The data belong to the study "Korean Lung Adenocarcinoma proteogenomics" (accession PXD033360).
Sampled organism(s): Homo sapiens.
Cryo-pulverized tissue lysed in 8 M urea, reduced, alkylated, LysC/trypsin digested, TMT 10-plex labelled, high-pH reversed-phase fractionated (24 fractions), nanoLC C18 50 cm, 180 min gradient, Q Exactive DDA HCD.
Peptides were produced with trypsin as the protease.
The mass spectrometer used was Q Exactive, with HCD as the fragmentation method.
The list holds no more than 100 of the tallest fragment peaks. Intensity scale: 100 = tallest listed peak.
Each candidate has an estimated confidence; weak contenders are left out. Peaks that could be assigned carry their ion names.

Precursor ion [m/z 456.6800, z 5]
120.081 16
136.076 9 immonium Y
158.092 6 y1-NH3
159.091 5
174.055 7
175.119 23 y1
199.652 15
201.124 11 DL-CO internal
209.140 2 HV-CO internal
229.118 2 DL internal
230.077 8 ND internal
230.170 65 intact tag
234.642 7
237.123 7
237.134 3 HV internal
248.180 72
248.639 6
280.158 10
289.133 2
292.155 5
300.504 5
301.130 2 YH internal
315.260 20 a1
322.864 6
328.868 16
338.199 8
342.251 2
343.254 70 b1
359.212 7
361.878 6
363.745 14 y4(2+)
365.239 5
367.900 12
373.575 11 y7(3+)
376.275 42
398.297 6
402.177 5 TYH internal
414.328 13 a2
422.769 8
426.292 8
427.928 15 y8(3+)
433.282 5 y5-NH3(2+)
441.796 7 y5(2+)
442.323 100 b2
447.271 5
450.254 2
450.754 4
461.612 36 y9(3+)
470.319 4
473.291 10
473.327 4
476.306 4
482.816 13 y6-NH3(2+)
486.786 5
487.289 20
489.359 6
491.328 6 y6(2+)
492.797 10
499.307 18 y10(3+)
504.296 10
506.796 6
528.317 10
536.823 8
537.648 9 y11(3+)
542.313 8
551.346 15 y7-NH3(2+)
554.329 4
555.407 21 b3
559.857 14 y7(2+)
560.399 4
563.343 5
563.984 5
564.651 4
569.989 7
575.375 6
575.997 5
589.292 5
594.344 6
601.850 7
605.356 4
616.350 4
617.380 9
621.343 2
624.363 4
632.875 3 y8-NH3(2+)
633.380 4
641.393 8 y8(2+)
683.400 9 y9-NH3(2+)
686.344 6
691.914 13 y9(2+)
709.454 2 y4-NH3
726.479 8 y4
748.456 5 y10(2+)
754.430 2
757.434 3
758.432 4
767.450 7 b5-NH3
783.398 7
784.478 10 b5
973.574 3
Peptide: [TMT6plex]-LVINDLTYHVRPPK[TMT6plex]R [very strong]
Mods: a TMT 6/10/11-plex tag on the N-terminus and a TMT 6/10/11-plex tag on K14
Elemental formula: C99[13C]8H177N27[15N]2O25
Precursor error: -1.9 ppm
Share of listed intensity explained: 54%
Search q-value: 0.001
Protein's organism: Homo sapiens
Neutral mass: 2278.364 Da
Order taken from the database: P12-K14